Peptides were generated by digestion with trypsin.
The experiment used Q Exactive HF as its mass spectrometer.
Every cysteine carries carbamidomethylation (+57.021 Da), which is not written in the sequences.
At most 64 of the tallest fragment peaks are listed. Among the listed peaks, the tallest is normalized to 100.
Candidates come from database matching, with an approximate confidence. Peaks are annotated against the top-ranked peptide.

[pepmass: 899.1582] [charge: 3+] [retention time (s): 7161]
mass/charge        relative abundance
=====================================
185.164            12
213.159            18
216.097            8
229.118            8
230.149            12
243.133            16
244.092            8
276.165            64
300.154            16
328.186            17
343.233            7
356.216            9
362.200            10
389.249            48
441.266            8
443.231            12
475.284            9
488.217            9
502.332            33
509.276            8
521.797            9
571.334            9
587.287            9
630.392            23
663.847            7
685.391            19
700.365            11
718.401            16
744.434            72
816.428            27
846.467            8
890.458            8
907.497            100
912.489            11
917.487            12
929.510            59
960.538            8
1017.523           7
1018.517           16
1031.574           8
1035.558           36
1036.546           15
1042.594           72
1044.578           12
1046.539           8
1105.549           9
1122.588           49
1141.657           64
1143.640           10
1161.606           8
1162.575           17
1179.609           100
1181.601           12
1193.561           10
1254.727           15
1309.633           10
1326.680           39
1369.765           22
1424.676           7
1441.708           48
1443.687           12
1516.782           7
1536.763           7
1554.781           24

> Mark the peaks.
276.165 → y2 +TR
389.249 → y3 +I
502.332 → y4 +L
630.392 → y5 +Q
744.434 → y6 +N
907.497 → y7 +Y
1035.558 → y8 +Q
1122.588 → y9 +S
1179.609 → y10 +G
1326.680 → y11 +F
663.847 → y11^2+
1441.708 → y12 +D
1554.781 → y13 +L
230.149 → b2 +TK
343.233 → b3 +L
685.391 → b6 +VNE
816.428 → b7 +M
929.510 → b8 +I
1042.594 → b9 +L
521.797 → b9^2+
1141.657 → b10 +V
571.334 → b10^2+
1369.765 → b12 +LD
890.458 → y7-NH3
1018.517 → y8-NH3
509.276 → y8-H2O^2+
1105.549 → y9-NH3
1161.606 → y10-H2O
1162.575 → y10-NH3
1309.633 → y11-NH3
1424.676 → y12-NH3
1536.763 → y13-H2O
912.489 → b8-NH3
185.164 → internal LV-CO
213.159 → internal LV
216.097 → internal SQ
229.118 → internal LD
244.092 → internal NE
328.186 → internal VLD
488.217 → internal NEMI

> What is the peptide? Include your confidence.
1. TKLVNEMILVLDFGSQYNQLITR	high, 99%

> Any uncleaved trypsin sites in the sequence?
Yes; the enzyme missed 1, after K2.